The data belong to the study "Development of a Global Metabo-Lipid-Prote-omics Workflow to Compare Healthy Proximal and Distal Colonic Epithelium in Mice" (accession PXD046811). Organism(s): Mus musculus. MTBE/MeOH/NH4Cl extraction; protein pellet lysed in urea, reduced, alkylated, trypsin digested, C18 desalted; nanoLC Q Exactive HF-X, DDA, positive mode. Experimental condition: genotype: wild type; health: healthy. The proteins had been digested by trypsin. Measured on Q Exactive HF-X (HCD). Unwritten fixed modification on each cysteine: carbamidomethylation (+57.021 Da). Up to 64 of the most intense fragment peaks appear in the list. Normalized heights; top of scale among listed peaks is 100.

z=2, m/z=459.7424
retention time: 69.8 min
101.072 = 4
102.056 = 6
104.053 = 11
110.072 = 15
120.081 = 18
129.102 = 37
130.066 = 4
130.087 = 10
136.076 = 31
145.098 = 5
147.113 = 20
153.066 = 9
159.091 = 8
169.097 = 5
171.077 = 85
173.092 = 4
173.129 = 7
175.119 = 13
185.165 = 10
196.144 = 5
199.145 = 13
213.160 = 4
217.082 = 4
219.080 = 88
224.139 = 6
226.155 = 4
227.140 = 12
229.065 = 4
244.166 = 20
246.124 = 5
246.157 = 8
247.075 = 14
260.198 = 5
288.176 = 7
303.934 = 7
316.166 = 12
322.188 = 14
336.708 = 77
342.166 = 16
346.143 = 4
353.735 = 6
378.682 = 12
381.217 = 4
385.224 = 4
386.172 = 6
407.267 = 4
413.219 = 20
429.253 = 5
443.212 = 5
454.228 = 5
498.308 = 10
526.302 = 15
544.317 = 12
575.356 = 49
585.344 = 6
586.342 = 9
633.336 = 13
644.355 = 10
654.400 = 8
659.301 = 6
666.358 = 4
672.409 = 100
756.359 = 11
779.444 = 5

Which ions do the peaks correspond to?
[(147.113, "y(1)"), (260.198, "y(2)"), (407.267, "y(3)"), (575.356, "y(5)"), (672.409, "y(6)"), (336.708, "y(6)++"), (247.075, "b(2)"), (129.102, "y(1)-H2O"), (130.087, "y(1)-NH3"), (229.065, "b(2)-H2O"), (219.080, "a(2)"), (169.097, "int. PA"), (316.166, "int. PAF"), (413.219, "int. PPAF"), (429.253, "int. PAFI"), (526.302, "int. PPAFI"), (104.053, "M immonium"), (120.081, "F immonium")]

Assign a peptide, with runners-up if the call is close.
DMPPAFIK
Confidence in the match: confident, 99%